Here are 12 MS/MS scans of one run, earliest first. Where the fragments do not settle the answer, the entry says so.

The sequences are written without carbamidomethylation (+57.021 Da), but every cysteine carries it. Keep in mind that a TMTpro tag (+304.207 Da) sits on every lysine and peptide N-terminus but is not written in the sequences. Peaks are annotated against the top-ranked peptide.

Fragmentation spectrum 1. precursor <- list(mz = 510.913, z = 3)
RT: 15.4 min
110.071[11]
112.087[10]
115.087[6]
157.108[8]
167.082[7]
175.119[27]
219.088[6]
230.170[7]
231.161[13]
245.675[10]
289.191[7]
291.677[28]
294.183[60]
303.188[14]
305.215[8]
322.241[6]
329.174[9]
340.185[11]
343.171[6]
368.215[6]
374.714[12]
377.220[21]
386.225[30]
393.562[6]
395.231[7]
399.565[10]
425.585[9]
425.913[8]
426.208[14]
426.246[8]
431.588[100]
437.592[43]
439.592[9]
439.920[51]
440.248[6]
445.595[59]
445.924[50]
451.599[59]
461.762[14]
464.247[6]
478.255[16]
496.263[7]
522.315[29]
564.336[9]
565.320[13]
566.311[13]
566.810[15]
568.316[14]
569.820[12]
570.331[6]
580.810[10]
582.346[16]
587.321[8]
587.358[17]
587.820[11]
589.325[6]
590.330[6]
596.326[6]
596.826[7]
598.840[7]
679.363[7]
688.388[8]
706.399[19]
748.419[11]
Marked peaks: y1 +R 175.119, y5 582.346, y5++ 291.677, b1++ +R 231.161, b3++ +GS[Phospho] 343.171, y1-H2O 157.108, y5-NH3 565.320, y7-H3PO4 748.419, y7-H3PO4++ 374.714, b3-H3PO4 587.358, b3-H3PO4++ 294.183, b5-H3PO4++ 426.208, prec-H3PO4+++ 478.255, R-NH3 immonium 112.087, whole tag 305.215
Sequences that fit:
* RGS[Phospho]PS[Phospho]PPRGR [90%]
Molecular formula: C51[13C]7H102N20[15N]2O22P2; Explained intensity: 25%; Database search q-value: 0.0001; Species: Homo sapiens

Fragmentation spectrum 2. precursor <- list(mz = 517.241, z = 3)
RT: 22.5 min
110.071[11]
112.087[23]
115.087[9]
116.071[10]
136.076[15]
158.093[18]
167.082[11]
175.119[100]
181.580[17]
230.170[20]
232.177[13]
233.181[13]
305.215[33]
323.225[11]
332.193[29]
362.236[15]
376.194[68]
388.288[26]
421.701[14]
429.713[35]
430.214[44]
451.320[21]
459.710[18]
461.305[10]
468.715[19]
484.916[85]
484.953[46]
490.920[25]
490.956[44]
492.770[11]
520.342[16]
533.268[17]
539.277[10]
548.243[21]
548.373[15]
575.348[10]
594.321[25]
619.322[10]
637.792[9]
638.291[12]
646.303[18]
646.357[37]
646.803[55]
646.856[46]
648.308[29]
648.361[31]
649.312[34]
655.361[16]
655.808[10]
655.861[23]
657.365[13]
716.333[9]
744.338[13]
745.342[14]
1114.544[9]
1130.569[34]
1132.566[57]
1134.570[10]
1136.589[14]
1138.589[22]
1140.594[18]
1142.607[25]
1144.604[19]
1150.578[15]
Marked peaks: y1 +R 175.119, y3 +SN 376.194, y5 +GD 548.243, y8++ +PGR 429.713, b1 +G 362.236, y1-NH3 158.093, y7-NH3 744.338, b3-H3PO4 594.321, R-NH3 immonium 112.087, Y immonium 136.076, whole tag 305.215
Sequences that fit:
* GYS[Phospho]PGRGDSNR [98%]
Molecular formula: C54[13C]7H98N19[15N]2O24P; Explained intensity: 24%; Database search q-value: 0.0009; Species: Homo sapiens

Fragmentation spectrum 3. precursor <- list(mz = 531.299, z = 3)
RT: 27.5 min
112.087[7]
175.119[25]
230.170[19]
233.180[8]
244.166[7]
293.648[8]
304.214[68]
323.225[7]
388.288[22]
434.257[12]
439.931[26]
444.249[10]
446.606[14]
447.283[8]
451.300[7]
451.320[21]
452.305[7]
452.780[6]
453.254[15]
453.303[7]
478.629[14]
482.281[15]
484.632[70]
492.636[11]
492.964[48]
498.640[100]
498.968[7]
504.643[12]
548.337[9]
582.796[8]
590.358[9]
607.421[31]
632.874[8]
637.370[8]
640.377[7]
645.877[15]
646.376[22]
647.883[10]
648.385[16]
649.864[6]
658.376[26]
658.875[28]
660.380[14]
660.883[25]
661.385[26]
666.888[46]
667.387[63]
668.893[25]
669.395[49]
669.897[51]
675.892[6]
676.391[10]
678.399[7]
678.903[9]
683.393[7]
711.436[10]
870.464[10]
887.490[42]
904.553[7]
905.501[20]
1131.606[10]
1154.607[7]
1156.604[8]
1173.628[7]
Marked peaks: y1 +R 175.119, y2 +K 607.421, y2++ 304.214, b1 +E 434.257, b2 +R 590.358, y5-H3PO4 904.553, y5-H3PO4++ 452.780, b5-H3PO4 887.490, b5-H3PO4++ 444.249, prec-H3PO4+++ 498.640, R-NH3 immonium 112.087
Sequences that fit:
* ERS[Phospho]LDKR [99%]
Molecular formula: C52[13C]14H117N16[15N]4O22P; Explained intensity: 26%; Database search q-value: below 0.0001; Species: Homo sapiens

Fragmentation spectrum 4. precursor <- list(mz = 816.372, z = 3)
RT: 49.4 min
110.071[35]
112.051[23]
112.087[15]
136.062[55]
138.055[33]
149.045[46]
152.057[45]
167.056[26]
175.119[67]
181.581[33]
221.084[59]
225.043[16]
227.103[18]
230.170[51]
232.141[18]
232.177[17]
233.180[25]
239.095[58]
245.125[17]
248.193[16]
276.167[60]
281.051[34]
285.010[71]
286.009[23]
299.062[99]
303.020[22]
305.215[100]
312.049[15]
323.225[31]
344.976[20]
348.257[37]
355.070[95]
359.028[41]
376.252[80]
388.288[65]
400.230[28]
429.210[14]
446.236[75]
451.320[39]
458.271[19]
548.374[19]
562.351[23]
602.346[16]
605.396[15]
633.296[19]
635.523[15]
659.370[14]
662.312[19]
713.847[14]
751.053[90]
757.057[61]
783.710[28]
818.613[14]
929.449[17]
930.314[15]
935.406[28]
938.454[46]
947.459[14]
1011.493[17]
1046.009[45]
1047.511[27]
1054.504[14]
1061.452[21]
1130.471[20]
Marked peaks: y1 +R 175.119, y4 +PSS 446.236, y6 +SE 662.312, y9 +GSE 935.406, b1 +A 376.252, b3 +PE 602.346, y2-NH3 245.125, y4-NH3 429.210, y11-H3PO4 1061.452, a1 348.257, prec-H3PO4+++ 783.710, R-NH3 immonium 112.087, whole tag 305.215
Sequences that fit:
* APESKS[Phospho]GS[Phospho]GSESEPSSR [50%]
* APES[Phospho]KSGS[Phospho]GSESEPSSR [35%]

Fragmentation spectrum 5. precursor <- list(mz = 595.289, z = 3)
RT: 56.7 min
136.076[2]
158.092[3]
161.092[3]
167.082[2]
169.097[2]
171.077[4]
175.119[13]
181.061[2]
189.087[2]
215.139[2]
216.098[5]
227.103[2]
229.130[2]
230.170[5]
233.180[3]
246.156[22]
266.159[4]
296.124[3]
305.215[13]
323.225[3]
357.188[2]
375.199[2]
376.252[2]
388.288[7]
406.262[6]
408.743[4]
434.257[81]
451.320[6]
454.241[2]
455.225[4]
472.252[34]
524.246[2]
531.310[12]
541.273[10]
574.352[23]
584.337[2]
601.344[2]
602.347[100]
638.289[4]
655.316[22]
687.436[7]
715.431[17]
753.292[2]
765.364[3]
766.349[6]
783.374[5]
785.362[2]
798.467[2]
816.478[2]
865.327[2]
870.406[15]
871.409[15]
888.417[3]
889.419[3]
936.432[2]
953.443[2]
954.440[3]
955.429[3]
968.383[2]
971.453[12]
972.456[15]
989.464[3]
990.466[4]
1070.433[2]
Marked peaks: y1 +R 175.119, y2 +A 246.156, y3 +E 375.199, y4 +P 472.252, y6 +NS[Phospho] 753.292, y8 +SQ 968.383, b1 +E 434.257, b2 +P 531.310, b3 +A 602.347, b4 +I 715.431, b5 +T 816.478, y1-NH3 158.092, y2-NH3 229.130, y3-H2O 357.188, y4-H2O 454.241, y4-NH3 455.225, y5-H3PO4 541.273, y6-H3PO4 655.316, y7-H3PO4 783.374, y8-H3PO4 870.406, y9-H3PO4 971.453, b3-H2O 584.337, b5-H2O 798.467, a1 406.262, a3 574.352, a4 687.436, internal TS-CO 161.092, internal PA 169.097, internal TS-H2O 171.077, internal TS 189.087, internal IT 215.139, internal SQ 216.098, internal PE 227.103, whole tag 305.215, y8-H3PO4 13C 871.409, y9-H3PO4 13C 972.456
Sequences that fit:
* EPAITSQNS[Phospho]PEAR [99%]
Molecular formula: C65[13C]7H120N19[15N]2O29P; Explained intensity: 84%; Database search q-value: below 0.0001; Species: Homo sapiens

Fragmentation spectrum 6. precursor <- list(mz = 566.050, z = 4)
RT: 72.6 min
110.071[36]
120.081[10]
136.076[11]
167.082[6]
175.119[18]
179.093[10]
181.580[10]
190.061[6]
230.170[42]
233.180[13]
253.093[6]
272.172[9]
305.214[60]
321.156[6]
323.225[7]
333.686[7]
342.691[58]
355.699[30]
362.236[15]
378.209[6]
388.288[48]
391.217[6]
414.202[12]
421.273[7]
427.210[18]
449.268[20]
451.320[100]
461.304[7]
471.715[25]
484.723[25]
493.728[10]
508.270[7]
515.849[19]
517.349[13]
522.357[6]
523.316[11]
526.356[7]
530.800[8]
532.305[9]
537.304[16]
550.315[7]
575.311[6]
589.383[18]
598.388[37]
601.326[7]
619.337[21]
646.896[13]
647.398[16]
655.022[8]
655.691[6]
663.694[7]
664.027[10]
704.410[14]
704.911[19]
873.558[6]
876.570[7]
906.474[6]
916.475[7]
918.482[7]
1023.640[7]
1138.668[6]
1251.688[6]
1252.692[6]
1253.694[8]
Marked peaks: y1 +K 451.320, y2 +F 598.388, y3++ +K 515.849, y4++ +F 589.383, y5++ +D 646.896, y6++ +D 704.410, b1 +G 362.236, b2 +S 449.268, b3 +T 550.315, b3-H2O 532.305, b4-H3PO4 619.337, b7-H3PO4++ 493.728, a2 421.273, H immonium 110.071, F immonium 120.081, whole tag 305.214, y5++ 13C 647.398, y6++ 13C 704.911
Sequences that fit:
* GSTS[Phospho]HDDFKFK [90%]
* GST[Phospho]SHDDFKFK [5%]
Molecular formula: C80[13C]21H157N18[15N]6O31P; Explained intensity: 43%; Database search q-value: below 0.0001; Species: Homo sapiens

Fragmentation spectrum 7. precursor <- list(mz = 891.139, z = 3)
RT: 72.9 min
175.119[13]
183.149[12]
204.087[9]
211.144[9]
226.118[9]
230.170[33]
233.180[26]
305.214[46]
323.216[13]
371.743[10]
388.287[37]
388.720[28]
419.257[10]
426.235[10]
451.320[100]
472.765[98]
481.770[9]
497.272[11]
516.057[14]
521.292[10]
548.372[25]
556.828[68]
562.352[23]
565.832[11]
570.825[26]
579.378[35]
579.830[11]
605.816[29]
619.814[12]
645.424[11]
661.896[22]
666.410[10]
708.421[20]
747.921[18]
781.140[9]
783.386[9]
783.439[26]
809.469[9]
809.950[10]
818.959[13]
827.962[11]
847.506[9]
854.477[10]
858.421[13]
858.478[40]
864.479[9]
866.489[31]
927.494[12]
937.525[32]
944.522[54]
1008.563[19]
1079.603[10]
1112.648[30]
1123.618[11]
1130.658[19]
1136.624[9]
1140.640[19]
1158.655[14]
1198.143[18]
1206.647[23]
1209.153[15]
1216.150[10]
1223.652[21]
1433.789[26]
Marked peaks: y1 +K 451.320, y2 +Q 579.378, y3 +E 708.421, y4 +T 809.469, y5 +G 866.489, y6 +A 937.525, y7 +A 1008.563, y8 +A 1079.603, y9 +G 1136.624, y10 +S 1223.652, y12 +PL 1433.789, b1 +N 419.257, b4++ +NSR 388.720, b8++ 619.814, y2-NH3 562.352, b6-H3PO4 944.522, b6-H3PO4++ 472.765, b7-H3PO4++ 521.292, b8-H3PO4 1140.640, b8-H3PO4++ 570.825, b12-H3PO4++ 747.921, b13-H3PO4++ 783.439, b14-H3PO4++ 818.959, b15-H3PO4++ 854.477, prec-H3PO4+++ 858.478, internal PL-CO 183.149, internal PL 211.144, internal PLSGA 426.235, internal PLSGAA 497.272, whole tag 305.214
Sequences that fit:
* NNSRVS[Phospho]PVPLSGAAAGTEQK [99%]
Molecular formula: C98[13C]14H190N29[15N]4O39P; Explained intensity: 57%; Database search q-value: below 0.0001; Species: Homo sapiens

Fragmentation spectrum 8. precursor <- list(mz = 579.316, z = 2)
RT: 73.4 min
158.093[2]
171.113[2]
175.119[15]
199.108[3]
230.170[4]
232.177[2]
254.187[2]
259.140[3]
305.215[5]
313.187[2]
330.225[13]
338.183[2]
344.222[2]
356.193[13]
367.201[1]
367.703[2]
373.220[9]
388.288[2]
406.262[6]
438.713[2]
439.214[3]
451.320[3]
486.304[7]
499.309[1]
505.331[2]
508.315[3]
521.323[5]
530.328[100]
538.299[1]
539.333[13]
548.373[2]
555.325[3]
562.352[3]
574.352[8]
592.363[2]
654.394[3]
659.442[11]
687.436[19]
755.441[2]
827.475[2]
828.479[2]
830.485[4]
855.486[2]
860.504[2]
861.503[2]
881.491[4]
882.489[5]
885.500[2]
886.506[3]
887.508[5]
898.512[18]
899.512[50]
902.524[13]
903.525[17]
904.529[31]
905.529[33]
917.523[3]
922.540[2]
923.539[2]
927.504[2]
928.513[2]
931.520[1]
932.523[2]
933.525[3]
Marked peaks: y1 +R 175.119, y3 +PT 373.220, y4 +L 486.304, b1 +T 406.262, b2 +V 505.331, y1-NH3 158.093, y2-NH3 259.140, y3-NH3 356.193, y5-H3PO4 555.325, y6-H3PO4 654.394, b3-H3PO4 574.352, b4-H3PO4 687.436, prec-H3PO4++ 530.328, whole tag 305.215
Sequences that fit:
* TVS[Phospho]LPTR [98%]
Molecular formula: C41[13C]7H86N11[15N]2O17P; Explained intensity: 40%; Species: Homo sapiens

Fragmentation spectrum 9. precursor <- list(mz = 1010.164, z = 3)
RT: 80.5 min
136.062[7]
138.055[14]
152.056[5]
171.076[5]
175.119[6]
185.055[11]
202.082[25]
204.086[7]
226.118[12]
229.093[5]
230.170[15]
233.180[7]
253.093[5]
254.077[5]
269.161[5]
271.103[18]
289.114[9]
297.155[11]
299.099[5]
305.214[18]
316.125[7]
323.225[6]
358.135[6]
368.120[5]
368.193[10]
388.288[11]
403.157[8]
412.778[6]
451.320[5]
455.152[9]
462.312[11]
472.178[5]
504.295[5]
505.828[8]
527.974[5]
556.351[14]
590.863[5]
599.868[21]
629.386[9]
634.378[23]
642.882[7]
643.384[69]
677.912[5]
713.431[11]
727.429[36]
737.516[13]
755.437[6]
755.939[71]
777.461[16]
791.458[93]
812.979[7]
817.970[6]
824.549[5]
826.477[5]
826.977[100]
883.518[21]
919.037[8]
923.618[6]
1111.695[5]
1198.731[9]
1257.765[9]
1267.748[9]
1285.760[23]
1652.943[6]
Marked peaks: b1 +K 737.516, b2 +S 824.549, b2++ 412.778, b3 +V 923.618, b3++ 462.312, b4++ +S 505.828, b5 +T 1111.695, b5++ 556.351, b6 +S 1198.731, b6++ 599.868, b7 +S 1285.760, b7++ 643.384, b9++ +PA 727.429, b10++ +G 755.939, b11++ +A 791.458, b12 +A 1652.943, b12++ 826.977, b13++ +I 883.518, b14++ +A 919.037, y2-H3PO4 202.082, y3-H3PO4 289.114, b6-H2O++ 590.863, b7-H2O 1267.748, b7-H2O++ 634.378, b12-H2O++ 817.970, a7 1257.765, internal PAG 226.118, internal NN 229.093, internal PAGA 297.155, internal SNN 316.125, internal PAGAA 368.193, internal SNNS 403.157, whole tag 305.214
Sequences that fit:
* KSVSTSSPAGAAIASTSGASNNSSS[Phospho]N [75%]
* KSVSTSSPAGAAIASTSGASNNSS[Phospho]SN [5%]
* KSVSTSSPAGAAIASTSGAS[Phospho]NNSSSN [5%]
Species: Homo sapiens

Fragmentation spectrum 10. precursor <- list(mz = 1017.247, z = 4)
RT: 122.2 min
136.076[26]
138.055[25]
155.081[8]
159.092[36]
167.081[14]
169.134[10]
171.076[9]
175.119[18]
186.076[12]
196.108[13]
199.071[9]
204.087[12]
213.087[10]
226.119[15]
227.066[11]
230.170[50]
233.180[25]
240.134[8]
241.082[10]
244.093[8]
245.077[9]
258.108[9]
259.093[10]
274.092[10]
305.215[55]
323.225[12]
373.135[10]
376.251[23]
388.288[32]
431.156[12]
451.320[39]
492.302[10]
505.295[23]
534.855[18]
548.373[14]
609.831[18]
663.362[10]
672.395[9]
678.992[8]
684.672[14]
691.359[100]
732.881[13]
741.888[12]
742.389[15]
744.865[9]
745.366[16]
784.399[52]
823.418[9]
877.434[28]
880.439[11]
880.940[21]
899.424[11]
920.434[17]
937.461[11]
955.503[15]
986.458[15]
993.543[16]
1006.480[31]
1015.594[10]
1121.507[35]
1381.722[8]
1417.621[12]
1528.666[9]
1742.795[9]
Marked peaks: y1 +K 451.320, y4++ +GKQ 534.855, b1 +A 376.251, b2 +E 505.295, b4 +GE 691.359, b5 +W 877.434, b6 +E 1006.480, b7 +D 1121.507, a4 663.362, internal EDQ 373.135, internal WED 431.156, Y immonium 136.076, W immonium 159.092, whole tag 305.215
Sequences that fit:
* AEGEWEDQEALDYFS[Phospho]DKES[Phospho]GKQK [45%]
* AEGEWEDQEALDY[Phospho]FS[Phospho]DKESGKQK [25%]
* AEGEWEDQEALDY[Phospho]FSDKES[Phospho]GKQK [20%]
Species: Homo sapiens

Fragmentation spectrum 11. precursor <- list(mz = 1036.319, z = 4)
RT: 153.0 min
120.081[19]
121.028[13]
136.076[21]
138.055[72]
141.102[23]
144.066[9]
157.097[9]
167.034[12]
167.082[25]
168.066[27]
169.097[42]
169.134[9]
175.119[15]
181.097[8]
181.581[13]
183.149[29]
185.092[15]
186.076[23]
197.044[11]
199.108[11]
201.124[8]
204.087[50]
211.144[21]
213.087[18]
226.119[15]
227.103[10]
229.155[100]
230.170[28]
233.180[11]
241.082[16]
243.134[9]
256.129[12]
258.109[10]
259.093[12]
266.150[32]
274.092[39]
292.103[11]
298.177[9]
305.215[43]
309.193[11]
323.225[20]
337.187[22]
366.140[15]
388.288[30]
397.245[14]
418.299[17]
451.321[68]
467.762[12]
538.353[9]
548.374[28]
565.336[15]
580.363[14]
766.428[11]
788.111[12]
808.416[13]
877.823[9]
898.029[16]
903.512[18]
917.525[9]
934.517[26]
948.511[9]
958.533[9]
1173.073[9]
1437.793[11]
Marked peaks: y2 +PL 229.155, y4 +PA 397.245, y6 +PA 565.336, b1 +L 418.299, b5 903.512, y2-H2O 211.144, b10-H3PO4++ 898.029, whole tag 305.215
Sequences that fit:
* LEQLDHRKPS[Phospho]PAQAAETPALELPLPSVPAPAPL [45%]
* LEQLDHRKPSPAQAAET[Phospho]PALELPLPSVPAPAPL [5%]
* LEQLDHRKPSPAQAAETPALELPLPS[Phospho]VPAPAPL [5%]

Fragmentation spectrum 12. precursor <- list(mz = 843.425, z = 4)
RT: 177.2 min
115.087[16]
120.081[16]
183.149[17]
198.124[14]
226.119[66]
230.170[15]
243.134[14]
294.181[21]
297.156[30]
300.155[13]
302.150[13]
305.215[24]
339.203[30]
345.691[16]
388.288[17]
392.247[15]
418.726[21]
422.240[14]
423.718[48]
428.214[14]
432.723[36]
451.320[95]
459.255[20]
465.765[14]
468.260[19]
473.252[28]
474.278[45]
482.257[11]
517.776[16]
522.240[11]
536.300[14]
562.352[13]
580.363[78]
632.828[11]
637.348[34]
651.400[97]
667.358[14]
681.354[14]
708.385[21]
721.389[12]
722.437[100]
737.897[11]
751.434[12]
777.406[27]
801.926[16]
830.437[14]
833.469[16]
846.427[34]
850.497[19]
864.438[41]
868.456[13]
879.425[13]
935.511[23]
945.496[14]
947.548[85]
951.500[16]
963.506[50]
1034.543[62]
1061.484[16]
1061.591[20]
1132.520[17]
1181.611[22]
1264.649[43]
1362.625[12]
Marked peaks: y1 +K 451.320, y2 +E 580.363, y3 +A 651.400, y4 +A 722.437, y5 +Q 850.497, y6 +P 947.548, y6++ 474.278, y7 +N 1061.591, b1 +S 392.247, b3 +SG 536.300, b4 +T 637.348, b5 +A 708.385, b8 +S[Phospho]SV 1061.484, b9 +A 1132.520, y2-H2O 562.352, y5-NH3 833.469, y6-NH3++ 465.765, b6-H3PO4 777.406, b7-H3PO4 864.438, b8-H3PO4 963.506, b9-H3PO4 1034.543, b10-H3PO4 1181.611, b11-H3PO4 1362.625, internal PQ-CO 198.124, internal PQ 226.119, internal LE 243.134, internal PQA 297.156, internal GLE 300.155, internal PLQ 339.203, internal QGLE 428.214, F immonium 120.081, whole tag 305.215
Sequences that fit:
* SSGTAS[Phospho]SVAFT[Phospho]PLQGLEIVNPQAAEK [90%]
* SSGTASS[Phospho]VAFT[Phospho]PLQGLEIVNPQAAEK [10%]
Molecular formula: C129[13C]14H236N32[15N]4O52P2; Explained intensity: 65%; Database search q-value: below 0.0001; Species: Homo sapiens

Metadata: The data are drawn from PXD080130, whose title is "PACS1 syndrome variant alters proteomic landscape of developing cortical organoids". The sample originates from Homo sapiens. Recorded for this sample: material: cortical organoids. The peptides come from proteins digested with trypsin. Instrument: Orbitrap Fusion Lumos, HCD.